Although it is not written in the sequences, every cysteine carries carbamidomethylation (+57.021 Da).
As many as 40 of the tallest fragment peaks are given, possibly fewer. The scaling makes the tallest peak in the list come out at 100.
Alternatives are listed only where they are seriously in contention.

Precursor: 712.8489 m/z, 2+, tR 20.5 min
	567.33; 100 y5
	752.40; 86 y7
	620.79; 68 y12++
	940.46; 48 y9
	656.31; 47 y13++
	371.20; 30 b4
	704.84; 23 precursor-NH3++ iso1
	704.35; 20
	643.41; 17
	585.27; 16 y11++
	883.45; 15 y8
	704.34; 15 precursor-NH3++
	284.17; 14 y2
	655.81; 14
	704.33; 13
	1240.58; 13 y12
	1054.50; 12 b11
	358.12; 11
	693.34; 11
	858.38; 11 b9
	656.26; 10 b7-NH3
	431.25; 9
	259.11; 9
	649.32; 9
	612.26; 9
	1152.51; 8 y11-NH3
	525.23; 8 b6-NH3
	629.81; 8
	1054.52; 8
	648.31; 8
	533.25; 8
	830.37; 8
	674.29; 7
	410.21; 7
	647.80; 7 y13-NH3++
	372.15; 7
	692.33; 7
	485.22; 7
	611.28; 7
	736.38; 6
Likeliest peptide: LAADNGMGQPVSHK - 99%
Monoisotopic mass: 1423.6878 Da
Precursor mass error: -3.2 ppm
Share of listed intensity explained: 72%
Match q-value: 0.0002
Protein match: Malate dehydrogenase (NEF87_004182, A0ABY6HWK7)
Residues: 85-98
Measured neutral mass: 1423.683 Da

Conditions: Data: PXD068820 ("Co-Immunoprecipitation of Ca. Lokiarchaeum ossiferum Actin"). Organism: Candidatus Lokiarchaeum ossiferum. Mild formaldehyde crosslinking, detergent lysis, anti-Lokiactin or IgG magnetic-bead IP; on-bead LysC/trypsin digestion, C18 StageTips; nanoLC (Aurora C18, 60 min gradient) on timsTOF HT in DDA-PASEF mode; FragPipe label-free quantification. enzyme=trypsin. Instrument for these spectra: timsTOF HT.